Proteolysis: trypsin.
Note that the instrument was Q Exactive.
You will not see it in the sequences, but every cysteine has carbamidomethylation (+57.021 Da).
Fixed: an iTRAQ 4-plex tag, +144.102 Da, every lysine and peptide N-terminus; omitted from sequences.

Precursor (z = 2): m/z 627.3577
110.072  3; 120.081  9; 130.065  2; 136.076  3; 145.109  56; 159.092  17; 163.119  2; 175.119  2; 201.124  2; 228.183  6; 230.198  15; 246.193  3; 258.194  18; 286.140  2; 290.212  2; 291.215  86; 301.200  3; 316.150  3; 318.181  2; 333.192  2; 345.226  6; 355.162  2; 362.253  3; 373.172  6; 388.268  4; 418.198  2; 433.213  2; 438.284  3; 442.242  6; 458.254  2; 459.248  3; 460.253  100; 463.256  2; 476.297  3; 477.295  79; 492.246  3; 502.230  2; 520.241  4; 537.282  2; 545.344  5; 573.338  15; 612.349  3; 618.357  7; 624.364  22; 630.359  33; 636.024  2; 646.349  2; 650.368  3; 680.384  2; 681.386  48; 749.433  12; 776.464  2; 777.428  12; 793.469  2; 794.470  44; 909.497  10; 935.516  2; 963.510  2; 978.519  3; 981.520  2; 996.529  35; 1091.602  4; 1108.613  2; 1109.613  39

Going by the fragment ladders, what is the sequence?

Precursor (2+) at m/z 627.3577: neutral mass 1252.701 Da.

y fragments, read from the C-terminus, starting with one water and one proton (19.018):
y1 291.215: +272.197 = K(+144.10)
y2 477.295: +186.080 = W
y3 624.364: +147.069 = F
y4 681.386: +57.022 = G
y5 794.470: +113.084 = L/I
y6 909.497: +115.027 = D
y7 996.529: +87.032 = S
Going from the last y ion to the whole peptide (MH+): 257.18 = L/I with the terminal +144.10

Stepping through the b ions from the N-terminus, beginning from a proton (1.007):
b1 258.194: +257.187 = L/I with the terminal +144.10
b2 345.226: +87.032 = S
b3 460.253: +115.027 = D
b4 573.338: +113.085 = L/I
b5 630.359: +57.021 = G
b6 777.428: +147.069 = F
b7 963.510: +186.082 = W
Subtracting water and the last b ion from MH+: 272.19 = K(+144.10)

Answer: the peptide is LSDLGFWK, with calculated mass 1252.706 Da. Caveat: nothing in these steps tells L from I.

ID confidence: 99%
Peak labels: 291.215: y1 | 477.295: y2 | 624.364: y3 | 681.386: y4 | 794.470: y5 | 909.497: y6 | 996.529: y7 | 258.194: b1 | 345.226: b2 | 460.253: b3 | 573.338: b4 | 630.359: b5 | 777.428: b6 | 963.510: b7 | 978.519: y7-18 | 442.242: b3-18 | 612.349: b5-18 | 230.198: a1 | 545.344: a4 | 749.433: a6 | 935.516: a7 | 618.357: prec-18^2 | 286.140: int DLG | 316.150: int SDL | 318.181: int LGF | 373.172: int SDLG | 120.081: F immonium | 159.092: W immonium | 145.109: whole tag